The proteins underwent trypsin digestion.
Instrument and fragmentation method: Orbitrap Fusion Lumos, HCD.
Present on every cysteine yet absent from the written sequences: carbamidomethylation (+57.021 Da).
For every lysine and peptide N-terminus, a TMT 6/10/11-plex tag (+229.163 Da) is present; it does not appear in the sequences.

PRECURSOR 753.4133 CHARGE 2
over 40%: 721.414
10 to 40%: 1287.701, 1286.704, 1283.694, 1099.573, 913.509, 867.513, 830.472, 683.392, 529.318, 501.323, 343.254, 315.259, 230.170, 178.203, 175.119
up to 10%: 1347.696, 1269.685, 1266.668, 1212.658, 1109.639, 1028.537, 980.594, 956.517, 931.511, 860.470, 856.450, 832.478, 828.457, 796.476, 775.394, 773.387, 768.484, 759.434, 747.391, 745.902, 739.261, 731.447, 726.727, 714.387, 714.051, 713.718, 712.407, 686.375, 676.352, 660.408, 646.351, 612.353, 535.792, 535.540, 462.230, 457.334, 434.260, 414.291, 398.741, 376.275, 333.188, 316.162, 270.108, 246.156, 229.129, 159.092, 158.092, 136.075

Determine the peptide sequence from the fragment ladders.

The precursor ion (m/z 753.4133, charge 2+) has a neutral mass of 1504.812 Da.

y ladder, read from the C-terminal end, beginning with water plus a proton (19.018):
y1 175.119: +156.101 = R
y2 246.156: +71.037 = A
y3 333.188: +87.032 = S
y4 462.230: +129.042 = E
y6 646.351: +184.121 = a mass that would fit A + L/I
y7 759.434: +113.083 = L/I
y8 830.472: +71.038 = A
Gap from the last y ion to MH+: 675.35 = a gap, not read here

Take a proton (1.007) as the start and read the b series from the N-terminus:
b1 343.254: +342.247 = L/I with the terminal +229.16
b2 414.291: +71.037 = A
b3 529.318: +115.027 = D
b4 676.352: +147.034 = M(+15.99)
b5 747.391: +71.039 = A
b6 860.470: +113.079 = L/I
b7 931.511: +71.041 = A

From b 931.511, y 462.230 and the neutral mass: 113.09 = L/I

The peptide matched here is LADM[+15.9949]ALALESAR; its mass is calculated as 1504.812 Da. These steps cannot tell L from I.

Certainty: 99%
Labelled peaks:
precursor-CH4SO^2+	721.41
y9-CH4SO	913.51
tag ion	230.17
y11-CH4SO	1099.57
b3	529.32
b7-CH4SO	867.51
b1	343.25
a1	315.26
b5-CH4SO	683.39
y1	175.12
a3	501.32
y8	830.47
b6-CH4SO	796.48
y3	333.19
y10-CH4SO	1028.54
b2	414.29
b7	931.51
b9-CH4SO	1109.64
b8-CH4SO	980.59
b4-CH4SO	612.35
b5	747.39
y6	646.35
y7	759.43
y3-NH3	316.16
y2-NH3	229.13
b6	860.47
y1-NH3	158.09
y4	462.23
a6	832.48
y2	246.16
b4	676.35